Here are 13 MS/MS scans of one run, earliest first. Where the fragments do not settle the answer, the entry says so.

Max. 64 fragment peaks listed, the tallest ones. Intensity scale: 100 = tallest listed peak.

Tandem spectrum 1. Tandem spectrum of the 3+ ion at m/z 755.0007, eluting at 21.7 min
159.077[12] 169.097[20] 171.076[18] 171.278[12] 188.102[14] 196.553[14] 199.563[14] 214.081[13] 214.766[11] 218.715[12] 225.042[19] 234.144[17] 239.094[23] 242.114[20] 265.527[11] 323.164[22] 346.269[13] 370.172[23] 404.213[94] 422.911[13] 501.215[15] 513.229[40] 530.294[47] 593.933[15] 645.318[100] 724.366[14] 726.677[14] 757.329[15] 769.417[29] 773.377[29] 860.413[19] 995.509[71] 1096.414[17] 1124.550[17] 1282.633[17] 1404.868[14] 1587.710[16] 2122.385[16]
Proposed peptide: GAP[Oxidation]GAMGAQGATGESGSSGAP[Oxidation]GAP[Oxidation]GSK
How sure: very low
Close rivals: none found
Precursor neutral mass: 2261.980 Da
Annotation:
m/z 234.144: y2+
m/z 404.213: y4+
m/z 645.318: y7+
m/z 323.164: y7++
m/z 773.377: y9+
m/z 860.413: y10+
m/z 242.114: b3+
m/z 370.172: b5+
m/z 501.215: b6+
m/z 757.329: b9+

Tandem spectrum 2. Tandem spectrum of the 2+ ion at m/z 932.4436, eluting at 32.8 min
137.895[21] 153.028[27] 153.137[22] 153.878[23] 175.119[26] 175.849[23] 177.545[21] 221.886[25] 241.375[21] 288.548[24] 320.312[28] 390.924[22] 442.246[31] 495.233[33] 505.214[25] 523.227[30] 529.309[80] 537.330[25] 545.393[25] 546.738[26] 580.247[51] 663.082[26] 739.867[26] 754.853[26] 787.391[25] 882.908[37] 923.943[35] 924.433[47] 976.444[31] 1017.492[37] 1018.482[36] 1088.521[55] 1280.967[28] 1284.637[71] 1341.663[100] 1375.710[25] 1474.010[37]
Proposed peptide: VN[Deamidated]GNHGPVAETEEPVTGR
How sure: medium
Close rivals: VNGN[Deamidated]HGPVAETEEPVTGR - very low
Same sequence; the site is what is uncertain.
Precursor neutral mass: 1862.873 Da
Annotation for the first candidate:
m/z 175.119: y1+
m/z 529.309: y5+
m/z 787.391: y7+
m/z 1017.492: y9+
m/z 1088.521: y10+
m/z 1284.637: y12+
m/z 1341.663: y13+
m/z 739.867: y14++
m/z 882.908: y17++
m/z 523.227: b5+
m/z 580.247: b6+
m/z 976.444: b10+
m/z 505.214: b5-H2O+
m/z 495.233: a5+
m/z 923.943: parent-NH3++

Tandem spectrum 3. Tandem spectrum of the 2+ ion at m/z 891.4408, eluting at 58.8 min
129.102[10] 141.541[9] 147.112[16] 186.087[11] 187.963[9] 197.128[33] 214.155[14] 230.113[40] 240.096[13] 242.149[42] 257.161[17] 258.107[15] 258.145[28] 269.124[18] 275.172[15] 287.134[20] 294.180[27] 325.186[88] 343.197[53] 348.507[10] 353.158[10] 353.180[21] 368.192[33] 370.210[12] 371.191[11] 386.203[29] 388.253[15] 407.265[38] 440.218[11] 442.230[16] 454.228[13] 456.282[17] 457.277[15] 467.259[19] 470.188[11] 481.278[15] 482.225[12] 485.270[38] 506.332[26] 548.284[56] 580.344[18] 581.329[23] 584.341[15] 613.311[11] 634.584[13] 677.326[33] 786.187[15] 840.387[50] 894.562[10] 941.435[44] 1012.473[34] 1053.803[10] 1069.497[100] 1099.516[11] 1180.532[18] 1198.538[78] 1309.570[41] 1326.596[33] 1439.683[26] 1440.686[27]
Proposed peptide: ITQLQEGATYEC[Carbamidomethyl]IQK
How sure: medium
Close rivals: none found
Precursor neutral mass: 1780.867 Da
Annotation:
m/z 147.112: y1+
m/z 275.172: y2+
m/z 388.253: y3+
m/z 548.284: y4+
m/z 677.326: y5+
m/z 840.387: y6+
m/z 941.435: y7+
m/z 1012.473: y8+
m/z 1069.497: y9+
m/z 1198.538: y10+
m/z 1326.596: y11+
m/z 1439.683: y12+
m/z 343.197: b3+
m/z 456.282: b4+
m/z 584.341: b5+
m/z 129.102: y1-H2O+
m/z 257.161: y2-H2O+
m/z 258.145: y2-NH3+
m/z 1180.532: y10-H2O+
m/z 1309.570: y11-NH3+
m/z 197.128: b2-H2O+
m/z 325.186: b3-H2O+
m/z 214.155: internal QL-CO
m/z 230.113: internal TQ
m/z 240.096: internal QE-H2O
m/z 242.149: internal QL
m/z 258.107: internal QE
m/z 353.180: internal LQE-H2O
m/z 370.210: internal QLQ
m/z 371.191: internal LQE
m/z 1440.686: y12+ isotope

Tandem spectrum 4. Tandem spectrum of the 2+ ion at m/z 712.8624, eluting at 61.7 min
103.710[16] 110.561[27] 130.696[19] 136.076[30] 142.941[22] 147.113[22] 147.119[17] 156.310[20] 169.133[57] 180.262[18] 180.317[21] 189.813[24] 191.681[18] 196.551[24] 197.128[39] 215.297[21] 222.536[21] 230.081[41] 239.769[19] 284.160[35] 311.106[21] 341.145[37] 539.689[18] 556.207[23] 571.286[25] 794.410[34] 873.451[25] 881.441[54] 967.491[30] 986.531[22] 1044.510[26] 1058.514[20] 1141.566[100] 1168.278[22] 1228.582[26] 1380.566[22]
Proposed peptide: PVSPYSGYTGQLR
How sure: fairly high
Close rivals: none found
Precursor neutral mass: 1423.710 Da
Annotation:
m/z 794.410: y7+
m/z 881.441: y8+
m/z 1044.510: y9+
m/z 1141.566: y10+
m/z 571.286: y10++
m/z 1228.582: y11+
m/z 197.128: b2+
m/z 284.160: b3+
m/z 169.133: a2+
m/z 136.076: immonium Y

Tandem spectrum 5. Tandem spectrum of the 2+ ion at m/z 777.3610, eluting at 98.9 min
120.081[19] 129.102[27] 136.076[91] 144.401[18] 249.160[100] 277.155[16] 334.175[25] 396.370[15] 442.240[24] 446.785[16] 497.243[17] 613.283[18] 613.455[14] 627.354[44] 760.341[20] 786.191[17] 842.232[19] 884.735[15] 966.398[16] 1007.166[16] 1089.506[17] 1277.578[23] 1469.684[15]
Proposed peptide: YIGMVETFSSYEK
How sure: fairly high
Close rivals: none found
Precursor neutral mass: 1552.707 Da
Annotation:
m/z 613.283: y5+
m/z 760.341: y6+
m/z 1089.506: y9+
m/z 1277.578: y11+
m/z 277.155: b2+
m/z 334.175: b3+
m/z 129.102: y1-H2O+
m/z 249.160: a2+
m/z 120.081: immonium F
m/z 136.076: immonium Y

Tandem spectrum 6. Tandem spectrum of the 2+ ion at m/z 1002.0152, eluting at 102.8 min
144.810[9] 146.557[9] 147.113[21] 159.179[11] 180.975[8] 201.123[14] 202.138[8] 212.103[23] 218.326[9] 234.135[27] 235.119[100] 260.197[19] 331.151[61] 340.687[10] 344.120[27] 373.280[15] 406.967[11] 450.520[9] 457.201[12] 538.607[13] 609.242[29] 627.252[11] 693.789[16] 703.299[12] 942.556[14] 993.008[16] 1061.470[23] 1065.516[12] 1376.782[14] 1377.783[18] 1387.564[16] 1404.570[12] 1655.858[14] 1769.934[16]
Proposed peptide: HPNYN[Deamidated]GYTINNDILLIK
How sure: fairly high
Close rivals: none found
Precursor neutral mass: 2002.016 Da
Annotation:
m/z 147.113: y1+
m/z 260.197: y2+
m/z 373.280: y3+
m/z 942.556: y8+
m/z 1376.782: y12+
m/z 235.119: b2+
m/z 627.252: b5+
m/z 1061.470: b9+
m/z 1404.570: b12+
m/z 331.151: b3-H2O+
m/z 609.242: b5-H2O+
m/z 1387.564: b12-NH3+
m/z 693.789: b12-H2O++
m/z 993.008: parent-H2O++
m/z 212.103: internal PN
m/z 344.120: internal NND
m/z 457.201: internal INND
m/z 1377.783: y12+ isotope

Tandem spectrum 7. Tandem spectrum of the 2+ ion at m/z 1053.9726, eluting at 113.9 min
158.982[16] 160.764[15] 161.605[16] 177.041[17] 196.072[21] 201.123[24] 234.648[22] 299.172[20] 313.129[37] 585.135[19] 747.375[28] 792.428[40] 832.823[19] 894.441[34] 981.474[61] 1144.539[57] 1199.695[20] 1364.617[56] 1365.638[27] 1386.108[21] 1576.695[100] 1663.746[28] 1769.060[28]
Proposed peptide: GWSLSPDGYYSFTSQQQR
How sure: fairly high
Close rivals: none found
Precursor neutral mass: 2105.931 Da
Annotation:
m/z 747.375: y6+
m/z 894.441: y7+
m/z 981.474: y8+
m/z 1144.539: y9+
m/z 1364.617: y11+
m/z 1576.695: y13+
m/z 1663.746: y14+
m/z 313.129: b3-H2O+
m/z 201.123: internal SL

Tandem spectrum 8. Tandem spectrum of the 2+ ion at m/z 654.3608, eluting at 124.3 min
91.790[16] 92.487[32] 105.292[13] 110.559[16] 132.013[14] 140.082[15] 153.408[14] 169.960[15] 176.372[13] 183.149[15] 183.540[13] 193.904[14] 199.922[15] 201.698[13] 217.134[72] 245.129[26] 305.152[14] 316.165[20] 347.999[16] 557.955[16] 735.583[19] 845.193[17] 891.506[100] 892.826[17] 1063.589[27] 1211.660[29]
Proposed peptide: PFATPLVYFPR
How sure: low
Close rivals: none found
Precursor neutral mass: 1306.707 Da
Annotation:
m/z 891.506: y7+
m/z 1063.589: y9+
m/z 245.129: b2+
m/z 316.165: b3+
m/z 217.134: a2+

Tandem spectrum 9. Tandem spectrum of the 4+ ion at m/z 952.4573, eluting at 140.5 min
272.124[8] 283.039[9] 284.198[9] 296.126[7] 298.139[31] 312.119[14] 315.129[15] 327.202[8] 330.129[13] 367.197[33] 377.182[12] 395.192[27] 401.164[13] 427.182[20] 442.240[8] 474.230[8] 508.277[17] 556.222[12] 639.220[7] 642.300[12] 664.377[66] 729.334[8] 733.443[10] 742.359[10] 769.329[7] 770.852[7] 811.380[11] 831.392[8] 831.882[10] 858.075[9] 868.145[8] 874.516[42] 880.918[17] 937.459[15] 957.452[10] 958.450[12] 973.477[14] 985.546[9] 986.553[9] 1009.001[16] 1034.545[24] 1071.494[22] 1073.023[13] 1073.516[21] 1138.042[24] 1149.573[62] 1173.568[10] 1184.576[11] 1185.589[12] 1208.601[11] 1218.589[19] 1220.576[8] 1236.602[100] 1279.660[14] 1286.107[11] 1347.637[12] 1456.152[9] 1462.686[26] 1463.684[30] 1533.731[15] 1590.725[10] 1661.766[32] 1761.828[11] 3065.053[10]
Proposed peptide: not identified
Precursor neutral mass: 3805.800 Da

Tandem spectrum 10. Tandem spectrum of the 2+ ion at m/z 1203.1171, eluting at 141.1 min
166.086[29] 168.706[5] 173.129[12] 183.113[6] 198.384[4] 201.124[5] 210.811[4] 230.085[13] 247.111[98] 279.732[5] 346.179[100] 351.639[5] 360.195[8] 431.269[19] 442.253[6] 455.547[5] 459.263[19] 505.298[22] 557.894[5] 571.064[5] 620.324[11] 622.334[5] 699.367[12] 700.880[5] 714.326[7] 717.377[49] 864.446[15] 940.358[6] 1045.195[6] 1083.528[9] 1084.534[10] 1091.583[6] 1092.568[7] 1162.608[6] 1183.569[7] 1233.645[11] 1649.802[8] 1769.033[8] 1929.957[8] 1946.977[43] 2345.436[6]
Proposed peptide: VM[Oxidation]VIPSLSEAEAANLFPN[Deamidated]GVTTK
How sure: high
Close rivals: none found
Precursor neutral mass: 2404.220 Da
Annotation:
m/z 505.298: y5+
m/z 620.324: y6+
m/z 717.377: y7+
m/z 864.446: y8+
m/z 1091.583: y10+
m/z 1162.608: y11+
m/z 1233.645: y12+
m/z 1649.802: y16+
m/z 1946.977: y19+
m/z 247.111: b2+
m/z 346.179: b3+
m/z 459.263: b4+
m/z 699.367: y7-H2O+
m/z 1929.957: y19-NH3+
m/z 183.113: b2-CH4SO+
m/z 431.269: a4+
m/z 173.129: internal SL-CO
m/z 201.124: internal SL
m/z 360.195: internal M[Oxidation]VI

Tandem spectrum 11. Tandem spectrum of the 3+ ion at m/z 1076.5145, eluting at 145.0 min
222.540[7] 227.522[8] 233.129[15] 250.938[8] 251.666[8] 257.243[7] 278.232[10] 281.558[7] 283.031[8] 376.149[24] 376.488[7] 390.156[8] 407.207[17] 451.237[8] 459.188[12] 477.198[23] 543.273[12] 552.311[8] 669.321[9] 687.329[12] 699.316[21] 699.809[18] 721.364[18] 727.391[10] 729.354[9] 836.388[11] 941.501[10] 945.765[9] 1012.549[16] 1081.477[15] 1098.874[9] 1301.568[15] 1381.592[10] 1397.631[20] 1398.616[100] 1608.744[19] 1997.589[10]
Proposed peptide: WVDTQVVLAMPYDTPIPGYMNN[Deamidated]TVNTMR
How sure: fairly high
Close rivals: none found
Precursor neutral mass: 3226.522 Da
Annotation:
m/z 407.207: y3+
m/z 721.364: y6+
m/z 836.388: y7+
m/z 1081.477: y9+
m/z 1301.568: y11+
m/z 1398.616: y12+
m/z 699.809: y12++
m/z 1608.744: y14+
m/z 729.354: b6+
m/z 941.501: b8+
m/z 1012.549: b9+
m/z 1381.592: y12-NH3+
m/z 376.149: internal PYD
m/z 477.198: internal PYDT
m/z 687.329: internal PYDTPI

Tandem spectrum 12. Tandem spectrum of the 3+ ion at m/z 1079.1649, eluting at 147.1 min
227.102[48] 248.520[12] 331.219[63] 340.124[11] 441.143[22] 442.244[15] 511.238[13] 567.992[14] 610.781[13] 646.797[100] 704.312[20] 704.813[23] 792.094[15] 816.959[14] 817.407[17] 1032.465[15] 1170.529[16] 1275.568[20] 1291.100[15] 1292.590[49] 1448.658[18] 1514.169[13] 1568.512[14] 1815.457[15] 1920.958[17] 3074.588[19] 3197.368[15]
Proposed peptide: LPESNNLEEFWENLIN[Deamidated]GVDMVTEDDRR
How sure: fairly high
Close rivals: none found
Precursor neutral mass: 3234.473 Da
Annotation:
m/z 331.219: y2+
m/z 511.238: y8++
m/z 1292.590: y11+
m/z 646.797: y11++
m/z 704.312: y12++
m/z 817.407: y14++
m/z 1291.100: y21++
m/z 1448.658: y24++
m/z 1275.568: y11-NH3+
m/z 227.102: internal PE
m/z 704.813: y12++ isotope

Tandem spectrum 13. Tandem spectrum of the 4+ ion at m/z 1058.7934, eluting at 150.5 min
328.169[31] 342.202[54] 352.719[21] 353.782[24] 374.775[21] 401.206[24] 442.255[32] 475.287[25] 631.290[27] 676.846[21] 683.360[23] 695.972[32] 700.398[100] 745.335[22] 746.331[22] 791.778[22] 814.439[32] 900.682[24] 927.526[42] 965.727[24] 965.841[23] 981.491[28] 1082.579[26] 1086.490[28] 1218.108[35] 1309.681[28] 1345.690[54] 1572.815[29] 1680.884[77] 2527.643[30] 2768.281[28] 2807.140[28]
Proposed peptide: DLISDSNPM[Oxidation]VVANAVAALSEIAESHPNSNLLDLNPQTINK at M+1
How sure: very low
Close rivals: DLISDSNP[Oxidation]MVVANAVAALSEIAESHPNSNLLDLNPQTINK at M+1 - very low; DLISDSNPM[Oxidation]VVAN[Deamidated]AVAALSEIAESHPNSNLLDLNPQTINK - very low; DLISDSNPM[Oxidation]VVANAVAALSEIAESHPNSN[Deamidated]LLDLNPQTINK - very low
Precursor neutral mass: 4231.144 Da (M+1 peak)
Annotation for the first candidate:
m/z 475.287: y4+
m/z 700.398: y6+
m/z 814.439: y7+
m/z 927.526: y8+
m/z 1680.884: y15+
m/z 1309.681: y24++
m/z 342.202: b3+
m/z 631.290: b6+
m/z 745.335: b7+

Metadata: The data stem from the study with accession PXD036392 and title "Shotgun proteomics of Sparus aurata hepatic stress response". Sample from Sparus aurata. Label-free shotgun proteomics of gilthead seabream liver to characterise the hepatic stress response. Three separate trials (overcrowding, repeated net handling with air exposure, and hypoxia) each compared a control group with a challenged group in triplicate tanks, with two fish sampled per tank. Enzyme: trypsin. Data were collected on Q Exactive.